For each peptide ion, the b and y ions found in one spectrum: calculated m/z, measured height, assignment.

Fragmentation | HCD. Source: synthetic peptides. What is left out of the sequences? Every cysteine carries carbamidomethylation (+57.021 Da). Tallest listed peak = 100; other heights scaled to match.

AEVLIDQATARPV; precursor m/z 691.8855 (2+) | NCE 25
201.087: 39 = b2
215.139: 71 = y2
300.155: 82 = b3
371.240: 21 = y3
413.239: 67 = b4
429.227: 1 = y8^2
442.277: 19 = y4
485.769: 3 = y9^2
526.324: 23 = b5
542.311: 9 = y10^2
543.325: 31 = y5
584.820: 15 = b11^2
591.846: 11 = y11^2
614.362: 28 = y6
633.346: 1 = b12^2
641.350: 6 = b6
742.421: 23 = y7
769.409: 5 = b7
840.446: 11 = b8
857.448: 100 = y8
941.494: 3 = b9
970.532: 59 = y9
1012.531: 2 = b10
1083.616: 28 = y10
1168.632: 44 = b11
1182.684: 6 = y11

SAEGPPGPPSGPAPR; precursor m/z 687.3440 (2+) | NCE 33
159.076: 9 = b2
175.119: 14 = y1
272.172: 18 = y2
288.119: 9 = b3
345.140: 6 = b4
389.714: 21 = y8^2
440.262: 7 = y4
442.193: 14 = b5
466.751: 22 = y10^2
497.283: 12 = y5
539.246: 4 = b6
584.315: 6 = y6
596.267: 11 = b7
681.368: 22 = y7
778.421: 54 = y8
835.442: 28 = y9
932.495: 100 = y10

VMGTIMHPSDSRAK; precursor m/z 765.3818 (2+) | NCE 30
147.113: 18 = y1
389.185: 11 = b4
449.230: 8 = y8^2
461.283: 44 = y4
514.751: 9 = y9^2
650.327: 28 = y12^2
692.329: 9 = b13^2
715.848: 17 = y13^2
760.395: 100 = y7
770.369: 28 = b7
897.454: 45 = y8
1028.494: 28 = y9
1069.480: 8 = b10
1141.578: 8 = y10

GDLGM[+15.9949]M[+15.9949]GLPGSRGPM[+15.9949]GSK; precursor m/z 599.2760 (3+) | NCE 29
147.113: 3 = y1
173.056: 6 = b2
234.145: 1 = y2
268.131: 3 = y5^2
286.140: 8 = b3
291.166: 3 = y3
343.161: 6 = b4
374.692: 1 = y7^2
418.208: 1 = y8^2
446.719: 5 = y9^2
490.197: 5 = b5
495.245: 100 = y10^2
551.787: 8 = y11^2
580.298: 51 = y12^2
592.276: 2 = y6
637.232: 2 = b6
653.816: 63 = y13^2
694.253: 1 = b7
727.333: 28 = y14^2
748.377: 4 = y7
755.844: 99 = y15^2
807.338: 4 = b8
812.386: 12 = y16^2
825.358: 1 = b17^2
835.409: 1 = y8
892.431: 1 = y9
989.483: 22 = y10
1102.567: 1 = y11
1159.589: 1 = y12

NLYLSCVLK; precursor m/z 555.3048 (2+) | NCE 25
147.113: 3 = y1
228.134: 36 = b2
260.197: 2 = y2
359.265: 1 = y3
360.210: 1 = y6^2
391.198: 22 = b3
441.741: 3 = y7^2
498.283: 2 = y8^2
504.282: 2 = b4
519.296: 3 = y4
591.314: 1 = b5
606.328: 23 = y5
719.412: 42 = y6
751.344: 1 = b6
850.413: 1 = b7
882.475: 100 = y7
963.497: 1 = b8
995.559: 1 = y8